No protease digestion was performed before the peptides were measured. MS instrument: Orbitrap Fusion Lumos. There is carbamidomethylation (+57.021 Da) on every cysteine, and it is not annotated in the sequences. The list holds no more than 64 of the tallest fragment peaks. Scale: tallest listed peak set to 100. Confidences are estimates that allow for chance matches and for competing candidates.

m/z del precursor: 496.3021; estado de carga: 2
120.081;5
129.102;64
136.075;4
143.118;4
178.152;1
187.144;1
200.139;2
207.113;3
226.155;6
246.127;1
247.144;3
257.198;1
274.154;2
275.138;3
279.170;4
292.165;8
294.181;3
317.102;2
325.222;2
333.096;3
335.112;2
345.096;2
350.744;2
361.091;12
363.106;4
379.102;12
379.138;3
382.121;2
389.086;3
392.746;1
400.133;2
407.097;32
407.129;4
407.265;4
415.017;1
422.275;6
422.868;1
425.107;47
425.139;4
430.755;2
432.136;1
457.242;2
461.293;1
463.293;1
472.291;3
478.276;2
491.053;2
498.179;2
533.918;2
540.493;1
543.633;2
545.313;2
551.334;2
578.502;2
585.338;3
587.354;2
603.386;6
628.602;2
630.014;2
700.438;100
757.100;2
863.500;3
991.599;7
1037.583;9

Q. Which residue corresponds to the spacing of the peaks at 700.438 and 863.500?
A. Gap 163.062: tyrosine (Y), residue mass 163.063.

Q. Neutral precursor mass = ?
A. 990.590 Da, from (m/z − 1.00728) × 2.

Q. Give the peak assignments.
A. [(279.170, "y2"), (407.265, "y3"), (603.386, "y5"), (700.438, "y6"), (863.500, "y7"), (292.165, "b2"), (585.338, "b5"), (430.755, "b7(2+)"), (274.154, "b2-18"), (275.138, "b2-17"), (991.599, "p"), (294.181, "internal PPV"), (325.222, "internal PVK"), (422.275, "internal PPVK"), (457.242, "internal YPPV"), (472.291, "internal PVKF"), (120.081, "Imm-F"), (136.075, "Imm-Y")]

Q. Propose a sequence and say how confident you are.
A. KYPPVKFL
Estimated probability: 99%